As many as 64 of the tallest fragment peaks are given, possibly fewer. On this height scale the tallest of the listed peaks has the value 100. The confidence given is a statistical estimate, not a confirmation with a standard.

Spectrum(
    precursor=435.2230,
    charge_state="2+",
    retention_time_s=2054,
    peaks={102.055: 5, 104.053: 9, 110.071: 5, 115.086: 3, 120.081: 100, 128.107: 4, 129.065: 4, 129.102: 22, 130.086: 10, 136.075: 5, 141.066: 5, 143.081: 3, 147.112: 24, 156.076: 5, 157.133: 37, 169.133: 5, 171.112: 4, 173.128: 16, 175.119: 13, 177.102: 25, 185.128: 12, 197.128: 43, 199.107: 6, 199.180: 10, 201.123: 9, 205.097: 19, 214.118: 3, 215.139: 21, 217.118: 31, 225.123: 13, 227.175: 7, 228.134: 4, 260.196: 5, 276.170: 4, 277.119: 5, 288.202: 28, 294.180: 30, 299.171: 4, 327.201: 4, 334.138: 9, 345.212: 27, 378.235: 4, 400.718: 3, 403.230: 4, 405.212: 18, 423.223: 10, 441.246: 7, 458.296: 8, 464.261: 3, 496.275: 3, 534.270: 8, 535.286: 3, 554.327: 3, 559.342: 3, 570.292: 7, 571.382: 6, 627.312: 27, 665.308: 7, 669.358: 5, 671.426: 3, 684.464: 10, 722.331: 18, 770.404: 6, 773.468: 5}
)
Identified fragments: a1 102.06; imm. F 120.08; y1-H2O 129.10; y1-NH3 130.09; y1 147.11; a2 215.14; b2-H2O 225.12; y2-H2O 276.17; y2 294.18; int. GFE 334.14; y3-H2O 405.21; y3 423.22; y4 570.29; y5 627.31
Assignment: ELGFEFK
Est. probability: 99%
Next best: -
Modifications: none; Theoretical neutral mass: 868.4331 Da; Mass error: -1.9 ppm; Intensity explained: 39%; Backbone bonds with an ion: 5 of 6; Neutral mass: 868.431 Da
Apparently also in the isolation window: FGMMDLR/2 at m/z 435.20, with y1 175.12; b2 205.10; y2 288.20; y3 403.23; y4 534.27; y5 665.31; y6 722.33

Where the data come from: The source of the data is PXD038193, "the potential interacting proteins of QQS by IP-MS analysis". The biological source of the sample is Arabidopsis thaliana. Experimental condition: material: anthers; time: flower stage 12-15; genotype: wild type; extract: anti-FLAG immunoprecipitation. Proteins were proteolysed with trypsin. The mass spectrometer used was LTQ, with HCD as the fragmentation method.